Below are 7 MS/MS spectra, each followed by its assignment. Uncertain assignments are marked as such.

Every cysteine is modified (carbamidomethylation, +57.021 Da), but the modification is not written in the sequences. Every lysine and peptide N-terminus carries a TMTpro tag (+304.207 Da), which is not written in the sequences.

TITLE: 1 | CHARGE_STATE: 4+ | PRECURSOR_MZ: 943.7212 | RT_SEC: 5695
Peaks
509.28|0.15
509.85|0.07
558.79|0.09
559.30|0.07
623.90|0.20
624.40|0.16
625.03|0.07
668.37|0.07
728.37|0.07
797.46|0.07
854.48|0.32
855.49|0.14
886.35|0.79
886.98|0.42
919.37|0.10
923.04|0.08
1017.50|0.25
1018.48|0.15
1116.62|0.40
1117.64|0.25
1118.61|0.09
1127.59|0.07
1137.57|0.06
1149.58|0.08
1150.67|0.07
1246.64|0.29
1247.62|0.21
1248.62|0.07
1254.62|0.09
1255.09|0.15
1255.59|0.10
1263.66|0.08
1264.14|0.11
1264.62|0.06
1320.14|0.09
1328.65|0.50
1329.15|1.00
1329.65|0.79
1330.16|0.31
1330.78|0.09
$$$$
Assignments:
509.28: b6 2+
558.79: b7 2+
623.90: y11 2+
668.37: b3
797.46: b4
854.48: b5
855.49: b5 M+1
886.35: y25 3+
919.37: y26 3+
1017.50: b6
1018.48: b6 M+1
1116.62: b7
1117.64: b7 M+1
1149.58: y10
1150.67: y10 M+1
1246.64: y11
1247.62: y11 M+1
1254.62: b21-H2O 2+
1263.66: b21 2+
1328.65: y25 2+
Leading candidate: SYIEGYVPSQADVAVFEAVSSPPPADLCHALR, carrying a sodium ion in place of a proton (+21.982 Da) at an undetermined site
Confidence: 40%
Also possible: something unlisted (60%)

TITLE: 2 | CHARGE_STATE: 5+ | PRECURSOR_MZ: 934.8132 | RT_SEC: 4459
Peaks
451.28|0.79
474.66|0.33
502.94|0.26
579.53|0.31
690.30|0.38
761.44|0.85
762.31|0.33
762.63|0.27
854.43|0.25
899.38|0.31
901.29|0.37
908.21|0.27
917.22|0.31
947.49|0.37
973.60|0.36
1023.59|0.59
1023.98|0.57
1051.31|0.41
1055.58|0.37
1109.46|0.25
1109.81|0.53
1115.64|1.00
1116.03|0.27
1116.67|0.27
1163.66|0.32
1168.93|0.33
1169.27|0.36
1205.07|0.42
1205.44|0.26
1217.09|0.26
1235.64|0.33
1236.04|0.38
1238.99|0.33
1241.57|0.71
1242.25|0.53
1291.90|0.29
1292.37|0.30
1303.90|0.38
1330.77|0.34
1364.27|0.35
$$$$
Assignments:
451.28: y1
502.94: b7 2+
579.53: y2
690.30: b4
761.44: b5
762.31: b5 M+1
947.49: b6
1109.46: y25-H2O 3+ or y25-NH3 3+
1291.90: b30 3+
Leading candidate: LQSGAWGCCPFTQAVCCEDHIHCCPAGFTCDTQK as its M+3 isotope
Confidence: 90%
Molecular formula: C183[13C]14H298N52[15N]4O61S7
Protein: Progranulin (GRN, P28799)
Taxon: Homo sapiens

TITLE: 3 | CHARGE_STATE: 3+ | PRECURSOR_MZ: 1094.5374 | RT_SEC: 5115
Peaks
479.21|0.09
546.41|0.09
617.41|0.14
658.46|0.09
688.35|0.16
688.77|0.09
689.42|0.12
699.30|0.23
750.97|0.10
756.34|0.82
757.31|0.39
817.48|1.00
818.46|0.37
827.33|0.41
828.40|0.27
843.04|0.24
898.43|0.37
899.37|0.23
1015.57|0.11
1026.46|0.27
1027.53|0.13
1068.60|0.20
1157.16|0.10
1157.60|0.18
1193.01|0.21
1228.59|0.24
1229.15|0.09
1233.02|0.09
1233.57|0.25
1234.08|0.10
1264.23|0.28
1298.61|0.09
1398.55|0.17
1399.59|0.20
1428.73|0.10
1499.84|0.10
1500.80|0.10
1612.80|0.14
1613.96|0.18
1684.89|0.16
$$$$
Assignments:
479.21: y4
546.41: b3
617.41: b4
658.46: b12 2+
688.35: b5
699.30: y6
756.34: y7
757.31: y7 M+1
817.48: b6
818.46: b6 M+1
827.33: y8
828.40: y8 M+1
898.43: y9
899.37: y9 M+1
1015.57: b8
1026.46: y11
1027.53: y11 M+1
1068.60: b9-H2O
1157.16: b22 2+
1193.01: b23 2+
1228.59: b24 2+
1233.02: y26 2+
1298.61: b12-NH3
1398.55: y14
1428.73: b13
1499.84: b14
1500.80: b14 M+1
1612.80: b15
Leading candidate: GLAAAEPTAN[Deamidated]GGLALASIEDQGAAAGGYCGSR
Confidence: 85%
Also possible: something unlisted (15%)
Molecular formula: C131[13C]7H222N38[15N]2O50S
Mass error: -1.6 ppm
Protein: Neutral amino acid transporter B(0) (SLC1A5, Q15758)
Taxon: Homo sapiens

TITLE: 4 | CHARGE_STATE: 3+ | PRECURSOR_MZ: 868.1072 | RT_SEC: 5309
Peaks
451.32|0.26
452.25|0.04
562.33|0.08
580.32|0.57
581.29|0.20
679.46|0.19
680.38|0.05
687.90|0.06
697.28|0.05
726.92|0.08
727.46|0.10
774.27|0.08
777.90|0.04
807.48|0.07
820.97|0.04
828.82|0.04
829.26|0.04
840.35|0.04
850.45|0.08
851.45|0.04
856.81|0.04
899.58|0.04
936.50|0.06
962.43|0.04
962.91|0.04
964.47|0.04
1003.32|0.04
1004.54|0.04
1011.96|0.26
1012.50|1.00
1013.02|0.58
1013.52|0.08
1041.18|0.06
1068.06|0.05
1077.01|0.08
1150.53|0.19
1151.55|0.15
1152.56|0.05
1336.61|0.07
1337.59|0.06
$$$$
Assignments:
451.32: y1
452.25: y1 M+1
562.33: y2-H2O
580.32: y2
581.29: y2 M+1
679.46: y3
680.38: y3 M+1
697.28: b10 2+
726.92: y9 2+
807.48: y4
850.45: b5
851.45: b5 M+1
936.50: y5
962.43: b14 2+
964.47: b6
1011.96: b15 2+
1150.53: b8
1151.55: b8 M+1
1336.61: b9
1337.59: b9 M+1
Leading candidate: MVSDINN[Deamidated]AWGCLEQVEK
Confidence: 85%
Also possible: MVSDIN[Deamidated]NAWGCLEQVEK (10%)
Molecular formula: C100[13C]14H182N24[15N]4O36S2
Mass error: -2.5 ppm
Protein: Alpha-actinin-1 (ACTN1, P12814)
Taxon: Homo sapiens

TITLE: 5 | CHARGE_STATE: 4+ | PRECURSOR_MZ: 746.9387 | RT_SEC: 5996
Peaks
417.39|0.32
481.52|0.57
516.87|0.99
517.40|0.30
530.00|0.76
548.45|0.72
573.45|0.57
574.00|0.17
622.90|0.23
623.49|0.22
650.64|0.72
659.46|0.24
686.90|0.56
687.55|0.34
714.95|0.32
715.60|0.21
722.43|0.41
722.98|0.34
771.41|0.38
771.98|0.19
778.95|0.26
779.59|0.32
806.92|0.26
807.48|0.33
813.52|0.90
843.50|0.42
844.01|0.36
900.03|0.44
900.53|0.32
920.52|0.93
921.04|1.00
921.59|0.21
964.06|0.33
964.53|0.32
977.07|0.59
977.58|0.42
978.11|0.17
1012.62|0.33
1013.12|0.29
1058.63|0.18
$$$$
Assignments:
548.45: y2
622.90: y8 2+
659.46: b3
714.95: b10 2+
722.43: y10 2+
771.41: b11 2+
778.95: y11 2+
806.92: b12 2+
843.50: y12 2+
900.03: y13 2+
920.52: b14 2+
964.06: y14 2+
977.07: b15 2+
1012.62: b16 2+
1058.63: b7
Leading candidate: LQLN[Deamidated]GNLQLELAQVLAQERPK
Confidence: 75%
Also possible: LQLNGN[Deamidated]LQLELAQVLAQERPK (15%)
Protein: Fatty acid synthase (FASN, P49327)
Taxon: Homo sapiens

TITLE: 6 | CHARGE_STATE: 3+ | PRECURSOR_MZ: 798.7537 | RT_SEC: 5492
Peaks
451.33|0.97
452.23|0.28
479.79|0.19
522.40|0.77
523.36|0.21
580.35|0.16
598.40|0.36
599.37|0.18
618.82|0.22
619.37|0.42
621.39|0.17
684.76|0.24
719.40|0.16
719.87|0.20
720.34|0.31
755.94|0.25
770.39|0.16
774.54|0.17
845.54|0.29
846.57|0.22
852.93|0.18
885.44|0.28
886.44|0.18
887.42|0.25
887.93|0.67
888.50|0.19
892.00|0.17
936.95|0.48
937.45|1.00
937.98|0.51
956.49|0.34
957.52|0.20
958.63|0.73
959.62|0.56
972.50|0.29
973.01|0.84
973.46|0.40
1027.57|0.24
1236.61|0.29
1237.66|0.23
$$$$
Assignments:
451.33: y1
452.23: y1 M+1
598.40: y2
599.37: y2 M+1
618.82: b8 2+
684.76: b9 2+
720.34: b10 2+
770.39: y4
774.54: b4
845.54: b5
885.44: y5
886.44: y5 M+1
956.49: y6
957.52: y6 M+1
958.63: b6
959.62: b6 M+1
972.50: b15 2+
1027.57: y7
1236.61: b8
1237.66: b8 M+1
Leading candidate: LNLEAIN[Deamidated]YMAADGDFK
Confidence: 85%
Also possible: LN[Deamidated]LEAINYMAADGDFK (5%)
Molecular formula: C95[13C]14H170N20[15N]4O33S
Mass error: -1.7 ppm
Protein: Galectin-1 (LGALS1, P09382)
Taxon: Homo sapiens

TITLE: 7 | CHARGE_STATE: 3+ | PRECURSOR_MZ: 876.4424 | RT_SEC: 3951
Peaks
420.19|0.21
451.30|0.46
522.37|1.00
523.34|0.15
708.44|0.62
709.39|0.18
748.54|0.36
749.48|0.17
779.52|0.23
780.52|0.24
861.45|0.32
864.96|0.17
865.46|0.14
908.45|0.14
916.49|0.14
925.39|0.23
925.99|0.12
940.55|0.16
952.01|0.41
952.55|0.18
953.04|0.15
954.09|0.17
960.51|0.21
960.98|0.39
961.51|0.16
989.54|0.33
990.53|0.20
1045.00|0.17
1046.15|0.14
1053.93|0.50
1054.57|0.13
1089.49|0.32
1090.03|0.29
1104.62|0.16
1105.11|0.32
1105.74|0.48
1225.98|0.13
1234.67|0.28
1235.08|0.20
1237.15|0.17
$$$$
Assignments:
420.19: b1
451.30: y1
522.37: y2
523.34: y2 M+1
708.44: y3
709.39: y3 M+1
748.54: b4
749.48: b4 M+1
779.52: y4
861.45: b5
908.45: y5
925.39: b14 2+
940.55: y14 2+
960.51: b15 2+
989.54: b6
990.53: b6 M+1
1053.93: b16 2+
1089.49: b17 2+
1104.62: b7
Leading candidate: DQTVIQN[Deamidated]TDGNNNEAWAK
Confidence: 40%
Also possible: DQTVIQNTDGN[Deamidated]NNEAWAK (20%); DQTVIQNTDGNNN[Deamidated]EAWAK (15%); DQTVIQNTDGNN[Deamidated]NEAWAK (15%)
Protein: Serotransferrin (TF, Q29443)
Taxon: Bos taurus

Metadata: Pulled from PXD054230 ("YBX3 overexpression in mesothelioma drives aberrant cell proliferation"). The origin of the sample is Homo sapiens. Experimental condition: material: cultured cells; mixed conditions: mesothelioma patient-derived cell lines 7T, 8T, 13T and healthy primary control cells. enzyme=trypsin. Measured on Orbitrap Fusion Lumos (CID). Expect fragment mass errors of up to 0.5 m/z.